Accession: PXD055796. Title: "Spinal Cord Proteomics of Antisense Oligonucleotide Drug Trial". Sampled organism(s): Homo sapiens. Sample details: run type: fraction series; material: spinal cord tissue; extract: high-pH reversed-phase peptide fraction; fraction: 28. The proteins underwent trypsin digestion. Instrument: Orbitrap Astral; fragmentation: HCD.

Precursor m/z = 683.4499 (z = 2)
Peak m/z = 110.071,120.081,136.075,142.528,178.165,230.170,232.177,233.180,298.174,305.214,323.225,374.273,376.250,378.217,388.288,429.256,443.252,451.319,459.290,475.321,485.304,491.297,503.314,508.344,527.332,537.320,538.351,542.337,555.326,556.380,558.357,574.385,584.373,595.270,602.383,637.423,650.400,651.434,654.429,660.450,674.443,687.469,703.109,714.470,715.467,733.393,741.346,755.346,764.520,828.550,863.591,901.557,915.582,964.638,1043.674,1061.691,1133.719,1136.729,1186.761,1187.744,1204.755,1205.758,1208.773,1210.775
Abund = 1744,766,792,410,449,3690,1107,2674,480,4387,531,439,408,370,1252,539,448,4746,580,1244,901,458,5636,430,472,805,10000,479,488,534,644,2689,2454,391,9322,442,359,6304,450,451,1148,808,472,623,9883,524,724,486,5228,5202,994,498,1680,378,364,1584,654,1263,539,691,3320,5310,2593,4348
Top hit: [TMTpro]-PTVIISK[TMTpro]
Reliability: firm, 99%
PTMs: a TMTpro tag on the N-terminus and a TMTpro tag on K7 | Elemental formula: C51[13C]14H114N10[15N]4O16 | Monoisotopic mass: 1364.8888 Da | Explained intensity: 61% | Residues whose order the peaks leave open: none
Fragment assignments:
451.319 → y1
538.351 → y2
651.434 → y3
764.520 → y4
863.591 → y5
964.638 → y6
503.314 → b2
602.383 → b3
715.467 → b4
828.550 → b5
915.582 → b6
485.304 → b2-H2O
584.373 → b3-H2O
374.273 → a1
475.321 → a2
574.385 → a3
687.469 → a4
674.443 → parent-H2O 2+
305.214 → whole tag